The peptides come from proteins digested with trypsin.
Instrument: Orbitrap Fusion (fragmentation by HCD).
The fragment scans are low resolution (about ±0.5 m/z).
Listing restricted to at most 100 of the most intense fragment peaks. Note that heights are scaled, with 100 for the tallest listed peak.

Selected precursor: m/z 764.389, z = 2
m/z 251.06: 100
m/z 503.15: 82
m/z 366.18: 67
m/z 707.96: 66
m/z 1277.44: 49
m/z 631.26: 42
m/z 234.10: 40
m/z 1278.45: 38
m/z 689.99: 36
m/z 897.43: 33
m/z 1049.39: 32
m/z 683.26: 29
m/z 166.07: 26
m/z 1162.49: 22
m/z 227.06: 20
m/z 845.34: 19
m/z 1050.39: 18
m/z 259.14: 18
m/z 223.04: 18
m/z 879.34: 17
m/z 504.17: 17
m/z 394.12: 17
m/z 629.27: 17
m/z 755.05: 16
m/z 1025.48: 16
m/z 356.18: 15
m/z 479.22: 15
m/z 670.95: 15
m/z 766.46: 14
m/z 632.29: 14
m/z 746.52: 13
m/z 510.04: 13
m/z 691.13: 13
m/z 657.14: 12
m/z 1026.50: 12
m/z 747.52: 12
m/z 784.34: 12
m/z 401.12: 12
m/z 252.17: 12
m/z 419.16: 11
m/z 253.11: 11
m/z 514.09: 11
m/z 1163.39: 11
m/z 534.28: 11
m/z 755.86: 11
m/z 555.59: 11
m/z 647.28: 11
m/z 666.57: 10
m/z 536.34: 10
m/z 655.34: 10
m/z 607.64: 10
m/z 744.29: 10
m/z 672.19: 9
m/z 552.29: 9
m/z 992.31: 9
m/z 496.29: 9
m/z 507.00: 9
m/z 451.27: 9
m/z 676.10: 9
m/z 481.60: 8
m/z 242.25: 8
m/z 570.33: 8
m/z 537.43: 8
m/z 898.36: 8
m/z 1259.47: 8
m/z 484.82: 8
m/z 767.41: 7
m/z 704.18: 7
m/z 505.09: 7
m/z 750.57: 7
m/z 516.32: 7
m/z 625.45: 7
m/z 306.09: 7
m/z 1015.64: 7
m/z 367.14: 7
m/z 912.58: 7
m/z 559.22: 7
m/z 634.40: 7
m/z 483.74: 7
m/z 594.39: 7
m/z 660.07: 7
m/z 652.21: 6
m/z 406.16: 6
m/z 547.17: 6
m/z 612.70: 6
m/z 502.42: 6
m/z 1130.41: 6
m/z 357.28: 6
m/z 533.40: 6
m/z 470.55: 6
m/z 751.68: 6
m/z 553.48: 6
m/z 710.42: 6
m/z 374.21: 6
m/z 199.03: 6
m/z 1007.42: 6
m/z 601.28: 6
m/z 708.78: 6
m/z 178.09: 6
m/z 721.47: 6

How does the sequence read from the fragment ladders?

Precursor (2+) at m/z 764.389: neutral mass 1526.763 Da.

y ladder from the C-terminus, baseline water + proton = 19.018:
y ion 406.16: +387.14 = unidentified residues
y ion 503.15: +96.99 = P
y ion 631.26: +128.11 = K/Q
y ion 744.29: +113.03 = L/I
y ion 845.34: +101.05 = T
y ion 992.31: +146.97 = F
y ion 1049.39: +57.08 = G
y ion 1162.49: +113.10 = L/I
y ion 1277.44: +114.95 = D
Between the last y ion and the whole peptide (MH+): 250.33 = possibly H + L/I, or S + Y (order not shown)

b series read N-terminus first; origin at a proton (1.007):
b2 251.06: +250.05 = possibly H + L/I, or S + Y (order not shown)
b3 366.18: +115.12 = D
b4 479.22: +113.04 = L/I
b5 536.34: +57.12 = G
b6 683.26: +146.92 = F
b7 784.34: +101.08 = T
b8 897.43: +113.09 = L/I
b9 1025.48: +128.05 = K/Q

Partial sequence: [250.05]DLGFTL(K/Q)P[387.14]. Each L may be isoleucine.

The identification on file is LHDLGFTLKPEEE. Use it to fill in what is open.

LH accounts for the 250.05 gap (calc. 250.143).
EEE accounts for the 387.14 gap (calc. 387.128).
The whole peptide comes to 1526.762 Da, against 1526.763 measured.

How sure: 0.99
Assignments:
223.04	a2
251.06	b2
366.18	b3
367.14	b3 13C
406.16	y3
451.27	a4
479.22	b4
503.15	y4
504.17	y4 13C
536.34	b5
631.26	y5
632.29	y5 13C
683.26	b6
707.96	y12 2+
744.29	y6
784.34	b7
845.34	y7
879.34	b8-H2O
897.43	b8
898.36	b8 13C
992.31	y8
1007.42	b9-H2O
1025.48	b9
1026.50	b9 13C
1049.39	y9
1050.39	y9 13C
1162.49	y10
1163.39	y10 13C
1259.47	y11-H2O
1277.44	y11
1278.45	y11 13C